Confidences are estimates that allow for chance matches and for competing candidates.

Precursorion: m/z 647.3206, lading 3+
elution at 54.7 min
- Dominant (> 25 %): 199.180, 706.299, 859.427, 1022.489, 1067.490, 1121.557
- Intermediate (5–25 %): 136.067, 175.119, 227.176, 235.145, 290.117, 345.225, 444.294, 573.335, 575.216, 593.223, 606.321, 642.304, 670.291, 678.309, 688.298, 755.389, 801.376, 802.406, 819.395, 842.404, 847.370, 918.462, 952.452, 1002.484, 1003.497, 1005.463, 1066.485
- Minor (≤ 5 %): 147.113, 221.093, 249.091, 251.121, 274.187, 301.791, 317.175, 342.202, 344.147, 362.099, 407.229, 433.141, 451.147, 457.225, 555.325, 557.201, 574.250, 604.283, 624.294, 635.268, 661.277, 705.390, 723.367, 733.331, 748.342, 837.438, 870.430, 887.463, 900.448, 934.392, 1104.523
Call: AAM[+15.9949]TSDIIVYGNDEVAVR
Certainty: confident, 99%
Could also be: none close
Precursor error: +2.2 ppm; Explained intensity: 70%; Backbone bonds with an ion: 11 of 17; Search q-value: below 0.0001; From protein: Protein-tyrosine-phosphatase (SMACR_08874, A0A8S8ZGP9); Precursor neutral mass: 1938.940 Da
Annotation:
mz,ion
1022.489,y9
859.427,y8
1121.557,y10
199.180,int II-CO
802.406,y7
573.335,y5
819.395,b8
444.294,y4
175.119,y1
593.223,b6
1005.463,y9-NH3
345.225,y3
688.298,b7-H2O
842.404,y8-NH3
801.376,b8-H2O
575.216,b6-H2O
290.117,b3
918.462,b9
227.176,int II
755.389,b8-CH4SO
451.147,int M[+15.9949]TSD
1104.523,y10-NH3
900.448,b9-H2O
723.367,y13-NH3^2
274.187,y2
344.147,int DEV
342.202,int DII
221.093,int YG
555.325,y5-H2O
249.091,int M[+15.9949]T

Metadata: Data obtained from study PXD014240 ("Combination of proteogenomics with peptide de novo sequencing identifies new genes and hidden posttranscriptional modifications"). Species sampled: Sordaria macrospora. Conditions of this sample: strain: R19027 (wild type); genotype: wild type; genome: PRJNA391581; material: mycelium; time: 7 days; medium: BMM liquid medium; method: trypsin digestion, pH 8. The proteins had been digested by trypsin.